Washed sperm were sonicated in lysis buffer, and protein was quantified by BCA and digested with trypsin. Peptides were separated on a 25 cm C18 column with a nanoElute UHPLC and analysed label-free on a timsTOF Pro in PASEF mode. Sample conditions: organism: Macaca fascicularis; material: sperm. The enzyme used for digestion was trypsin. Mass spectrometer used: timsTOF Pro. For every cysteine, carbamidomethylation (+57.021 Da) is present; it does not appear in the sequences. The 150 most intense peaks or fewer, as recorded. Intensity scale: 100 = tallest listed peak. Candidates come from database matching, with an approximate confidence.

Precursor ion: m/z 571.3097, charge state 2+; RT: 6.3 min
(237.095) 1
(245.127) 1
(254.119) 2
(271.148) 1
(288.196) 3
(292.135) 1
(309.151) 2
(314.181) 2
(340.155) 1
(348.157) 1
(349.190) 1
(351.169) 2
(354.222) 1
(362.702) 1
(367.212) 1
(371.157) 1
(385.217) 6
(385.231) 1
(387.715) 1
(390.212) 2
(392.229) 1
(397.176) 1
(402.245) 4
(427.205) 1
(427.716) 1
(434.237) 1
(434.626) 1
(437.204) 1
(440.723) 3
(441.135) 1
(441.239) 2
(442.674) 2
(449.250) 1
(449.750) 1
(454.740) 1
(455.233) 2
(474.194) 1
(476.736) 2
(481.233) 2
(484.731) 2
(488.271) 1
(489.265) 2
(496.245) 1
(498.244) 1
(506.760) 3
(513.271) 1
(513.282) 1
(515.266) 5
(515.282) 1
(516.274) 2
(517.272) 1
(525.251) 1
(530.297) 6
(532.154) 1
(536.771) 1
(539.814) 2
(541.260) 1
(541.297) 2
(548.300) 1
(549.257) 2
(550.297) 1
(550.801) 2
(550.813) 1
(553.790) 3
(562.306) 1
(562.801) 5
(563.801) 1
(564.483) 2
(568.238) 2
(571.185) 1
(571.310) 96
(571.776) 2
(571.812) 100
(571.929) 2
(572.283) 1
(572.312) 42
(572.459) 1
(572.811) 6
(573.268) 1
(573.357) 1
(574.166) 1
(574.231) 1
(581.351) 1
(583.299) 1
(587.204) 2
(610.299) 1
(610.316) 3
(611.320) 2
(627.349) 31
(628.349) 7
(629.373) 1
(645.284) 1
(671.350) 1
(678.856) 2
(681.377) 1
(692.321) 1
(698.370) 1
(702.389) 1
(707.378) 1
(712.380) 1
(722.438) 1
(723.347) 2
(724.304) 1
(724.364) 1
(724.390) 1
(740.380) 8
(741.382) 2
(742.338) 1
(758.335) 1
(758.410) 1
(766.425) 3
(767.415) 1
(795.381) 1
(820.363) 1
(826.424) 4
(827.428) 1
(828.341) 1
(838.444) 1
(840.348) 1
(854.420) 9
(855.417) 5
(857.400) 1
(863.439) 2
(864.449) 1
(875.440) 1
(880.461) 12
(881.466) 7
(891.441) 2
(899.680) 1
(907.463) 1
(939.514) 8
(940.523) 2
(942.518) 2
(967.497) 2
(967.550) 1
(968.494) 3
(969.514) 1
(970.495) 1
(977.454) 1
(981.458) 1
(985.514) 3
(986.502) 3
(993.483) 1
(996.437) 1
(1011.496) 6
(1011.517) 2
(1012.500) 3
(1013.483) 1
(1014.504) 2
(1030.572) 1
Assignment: LMNRPQNLR
Reliability: very high, 99%
Monoisotopic mass: 1140.6186 Da
Precursor mass error: -12.0 ppm
Cleavages seen: 7 of 8
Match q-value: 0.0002
Peak labels:
mz,ion
571.812,precursor++ M+1
571.310,precursor++
572.312,precursor++ M+2
627.349,y5+
880.461,y7-NH3+
854.420,b7+
939.514,a8+
740.380,b6+
881.466,y7-NH3+ M+1
628.349,y5+ M+1
572.811,precursor++ M+3
530.297,y4+
385.217,y3-NH3+
562.801,precursor-NH3++
855.417,b7+ M+1
826.424,a7+
402.245,y3+
610.316,y5-NH3+
766.425,y6-NH3+
288.196,y2+
741.382,b6+ M+1
314.181,y5++
967.497,b8+
940.523,a8+ M+1
611.320,y5-NH3+ M+1
1011.517,y8-NH3+
723.347,b6-NH3+
392.229,y6++
562.306,precursor-H2O++
498.244,b4-NH3+
245.127,b2+
427.716,b7++
515.282,b4+
449.250,y7++
827.428,a7+ M+1
513.282,y4-NH3+
271.148,internal NR
449.750,y7++ M+1
712.380,a6+
340.155,internal PQN